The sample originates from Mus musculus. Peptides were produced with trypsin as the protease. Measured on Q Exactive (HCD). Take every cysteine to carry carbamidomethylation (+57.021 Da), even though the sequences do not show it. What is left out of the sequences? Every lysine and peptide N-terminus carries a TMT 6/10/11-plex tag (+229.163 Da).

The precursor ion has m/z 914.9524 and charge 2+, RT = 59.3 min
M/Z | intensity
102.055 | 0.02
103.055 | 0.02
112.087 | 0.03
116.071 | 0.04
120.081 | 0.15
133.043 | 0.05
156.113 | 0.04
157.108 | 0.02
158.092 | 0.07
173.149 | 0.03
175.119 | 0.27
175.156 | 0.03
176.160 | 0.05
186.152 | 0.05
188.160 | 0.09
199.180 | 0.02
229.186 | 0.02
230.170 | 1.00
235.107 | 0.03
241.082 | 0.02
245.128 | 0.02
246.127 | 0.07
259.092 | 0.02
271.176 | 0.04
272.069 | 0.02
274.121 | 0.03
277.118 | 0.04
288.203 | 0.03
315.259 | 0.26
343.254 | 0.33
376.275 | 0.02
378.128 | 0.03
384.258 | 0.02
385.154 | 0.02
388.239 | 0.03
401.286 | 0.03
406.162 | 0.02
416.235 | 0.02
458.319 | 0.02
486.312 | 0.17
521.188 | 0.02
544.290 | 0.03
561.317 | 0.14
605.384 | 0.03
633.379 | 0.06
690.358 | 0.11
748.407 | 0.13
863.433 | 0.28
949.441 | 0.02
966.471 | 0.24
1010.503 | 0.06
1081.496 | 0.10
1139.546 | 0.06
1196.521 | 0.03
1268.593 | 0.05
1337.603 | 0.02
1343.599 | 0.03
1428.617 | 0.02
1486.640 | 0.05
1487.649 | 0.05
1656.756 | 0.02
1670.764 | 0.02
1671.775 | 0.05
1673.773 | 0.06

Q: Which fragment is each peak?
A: 102.055 E immonium; 112.087 R-NH3 immonium; 120.081 F immonium; 133.043 C(cam) immonium; 157.108 y1-H2O; 158.092 y1-NH3; 175.119 y1; 230.170 whole tag; 241.082 internal-EE-H2O; 246.127 internal-CL-CO; 259.092 internal-EE; 271.176 y2-NH3; 274.121 internal-CL; 277.118 internal-FE; 288.203 y2; 315.259 a1; 343.254 b1; 378.128 internal-FDD; 384.258 y3-NH3; 401.286 y3; 406.162 internal-E(+14.02)FD; 458.319 a2; 486.312 b2; 521.188 internal-E(+14.02)FDD; 544.290 y4-NH3; 561.317 y4; 605.384 a3; 633.379 b3; 690.358 y5; 748.407 b4; 863.433 b5; 949.441 y7-NH3; 966.471 y7; 1010.503 b6; 1081.496 y8; 1139.546 b7; 1196.521 y9; 1268.593 b8; 1343.599 y10; 1428.617 b9; 1486.640 y11; 1487.649 y11 13C

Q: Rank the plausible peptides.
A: IE(+14.02)FDDFEECLLR
Match probability: 90%